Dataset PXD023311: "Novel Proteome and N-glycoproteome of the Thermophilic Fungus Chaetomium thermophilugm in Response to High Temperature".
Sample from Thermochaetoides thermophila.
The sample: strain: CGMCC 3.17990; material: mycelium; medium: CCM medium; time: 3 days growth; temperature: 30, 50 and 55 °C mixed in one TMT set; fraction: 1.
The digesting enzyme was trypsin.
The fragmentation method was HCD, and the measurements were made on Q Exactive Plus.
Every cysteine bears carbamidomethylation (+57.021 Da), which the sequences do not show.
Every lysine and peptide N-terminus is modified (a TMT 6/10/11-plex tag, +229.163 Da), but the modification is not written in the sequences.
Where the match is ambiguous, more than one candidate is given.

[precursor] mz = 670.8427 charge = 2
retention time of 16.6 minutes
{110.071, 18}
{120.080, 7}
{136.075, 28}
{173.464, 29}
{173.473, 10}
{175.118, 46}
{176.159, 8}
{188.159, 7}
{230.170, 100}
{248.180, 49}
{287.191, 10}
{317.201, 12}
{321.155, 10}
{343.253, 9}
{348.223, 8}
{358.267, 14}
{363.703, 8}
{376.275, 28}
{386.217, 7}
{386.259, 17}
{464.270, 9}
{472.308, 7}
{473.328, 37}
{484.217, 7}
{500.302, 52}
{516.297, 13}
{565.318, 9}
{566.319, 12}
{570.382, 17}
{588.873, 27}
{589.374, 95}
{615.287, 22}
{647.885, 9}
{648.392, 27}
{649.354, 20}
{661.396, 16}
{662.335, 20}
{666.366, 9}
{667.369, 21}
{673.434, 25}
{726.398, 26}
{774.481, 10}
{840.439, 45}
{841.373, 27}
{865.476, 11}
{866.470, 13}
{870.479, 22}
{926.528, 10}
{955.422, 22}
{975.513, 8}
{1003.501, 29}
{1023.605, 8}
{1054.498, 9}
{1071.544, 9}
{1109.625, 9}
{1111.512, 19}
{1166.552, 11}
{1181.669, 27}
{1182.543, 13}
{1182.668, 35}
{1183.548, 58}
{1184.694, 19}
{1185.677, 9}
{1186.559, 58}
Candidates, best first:
  GVNPENYYR, probability 99%
Modified residues: only the fixed ones
Elemental formula: C57[13C]4H90N15[15N]O18
Error: -1.1 ppm
Matched intensity: 34%
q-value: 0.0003
Source protein: PNPLA domain-containing protein (CTHT_0050810, G0SD49)
Location: 357-365
Observed mass: 1339.671 Da
Stretches of unproven order: P4-E5
Peaks accounted for: [(175.118, "y1 +R"), (615.287, "y4 +NYY"), (955.422, "y7 +NPE"), (1054.498, "y8 +V"), (287.191, "b1 +G"), (386.259, "b2 +V"), (500.302, "b3 +N"), (726.398, "b5 +PE"), (840.439, "b6 +N"), (1003.501, "b7 +Y"), (321.155, "y2-17"), (484.217, "y3-17"), (358.267, "a2"), (472.308, "a3"), (975.513, "a7"), (662.335, "parent-17(2+)"), (136.075, "immonium Y"), (230.170, "intact tag")]